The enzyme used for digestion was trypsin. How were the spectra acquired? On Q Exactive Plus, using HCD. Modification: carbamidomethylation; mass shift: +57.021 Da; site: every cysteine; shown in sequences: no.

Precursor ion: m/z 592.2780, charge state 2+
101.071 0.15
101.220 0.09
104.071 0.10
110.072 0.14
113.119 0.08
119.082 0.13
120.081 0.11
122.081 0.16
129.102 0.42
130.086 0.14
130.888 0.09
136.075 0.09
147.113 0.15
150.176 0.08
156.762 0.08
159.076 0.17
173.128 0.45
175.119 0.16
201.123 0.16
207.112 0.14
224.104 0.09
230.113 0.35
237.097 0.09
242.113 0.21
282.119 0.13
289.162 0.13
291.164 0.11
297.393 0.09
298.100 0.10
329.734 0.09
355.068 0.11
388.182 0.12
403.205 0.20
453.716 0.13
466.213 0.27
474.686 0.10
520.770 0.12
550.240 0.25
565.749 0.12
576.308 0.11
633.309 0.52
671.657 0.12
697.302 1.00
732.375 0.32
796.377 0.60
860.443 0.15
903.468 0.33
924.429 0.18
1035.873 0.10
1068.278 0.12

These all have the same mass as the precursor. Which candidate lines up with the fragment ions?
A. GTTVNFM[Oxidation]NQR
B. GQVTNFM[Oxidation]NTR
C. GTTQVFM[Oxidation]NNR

GTTQVFM[Oxidation]NNR, option C. Totals of matched b and y ions: 3 for A, 1 for B and 9 for C.

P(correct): 99%
Fragment annotation:
| m/z | ion |
|---|---|
| 175.119 | y1 |
| 289.162 | y2 |
| 403.205 | y3 |
| 550.240 | y4 |
| 697.302 | y5 |
| 796.377 | y6 |
| 924.429 | y7 |
| 159.076 | b2 |
| 388.182 | b4 |
| 633.309 | y5-CH4SO |
| 732.375 | y6-CH4SO |
| 860.443 | y7-CH4SO |
| 242.113 | b3-H2O |
| 101.071 | Imm-Q |
| 120.081 | Imm-F |